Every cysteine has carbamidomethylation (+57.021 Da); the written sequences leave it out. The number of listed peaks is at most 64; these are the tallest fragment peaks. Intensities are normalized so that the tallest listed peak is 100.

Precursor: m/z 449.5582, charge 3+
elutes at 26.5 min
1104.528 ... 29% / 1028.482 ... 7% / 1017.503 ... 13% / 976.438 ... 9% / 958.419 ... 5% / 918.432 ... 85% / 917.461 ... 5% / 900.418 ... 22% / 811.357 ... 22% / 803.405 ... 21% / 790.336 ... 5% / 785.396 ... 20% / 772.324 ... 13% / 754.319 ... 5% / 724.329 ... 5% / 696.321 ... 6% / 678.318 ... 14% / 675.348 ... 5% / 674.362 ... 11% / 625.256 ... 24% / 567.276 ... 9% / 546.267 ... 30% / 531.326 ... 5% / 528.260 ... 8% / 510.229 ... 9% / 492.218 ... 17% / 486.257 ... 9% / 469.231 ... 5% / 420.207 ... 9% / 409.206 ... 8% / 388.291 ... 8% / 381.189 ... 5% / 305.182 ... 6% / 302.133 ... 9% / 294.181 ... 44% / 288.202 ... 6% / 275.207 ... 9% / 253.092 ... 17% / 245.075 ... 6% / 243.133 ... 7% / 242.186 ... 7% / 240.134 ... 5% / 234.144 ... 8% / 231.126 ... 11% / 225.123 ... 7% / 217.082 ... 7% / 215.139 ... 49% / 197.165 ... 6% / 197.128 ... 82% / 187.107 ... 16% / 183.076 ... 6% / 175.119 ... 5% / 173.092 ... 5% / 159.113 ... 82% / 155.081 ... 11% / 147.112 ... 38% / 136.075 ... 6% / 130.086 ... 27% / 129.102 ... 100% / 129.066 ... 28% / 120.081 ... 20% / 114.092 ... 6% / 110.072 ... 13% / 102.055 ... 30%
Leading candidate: EISVDEKHDFK
Estimated confidence: 0.99
PTMs: none
Theoretical neutral mass: 1345.6514 Da
Error: +1.0 ppm
Matched intensity: 65%
Cleavages seen: 9 of 10
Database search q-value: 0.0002
Stretches of unproven order: E1-I2
Assigned peaks: 102.055 a1; 110.072 imm(H); 120.081 imm(F); 129.102 y1-H2O; 130.086 y1-NH3; 147.112 y1; 159.113 int SV-CO; 187.107 int SV; 215.139 a2; 217.082 int DE-CO; 225.123 b2-H2O; 243.133 b2; 245.075 int DE; 253.092 int HD; 294.181 y2; 302.133 int SVD; 381.189 int KHD; 409.206 y3; 510.229 int DEKH; 528.260 y4-H2O; 546.267 y4; 674.362 y5; 785.396 y6-H2O; 803.405 y6; 900.418 y7-H2O; 918.432 y7; 1017.503 y8; 1104.528 y9

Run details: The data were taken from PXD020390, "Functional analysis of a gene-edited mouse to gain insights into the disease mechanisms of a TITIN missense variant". Species sampled: Mus musculus. The proteins had been digested by trypsin. Mass spectrometer: Q Exactive.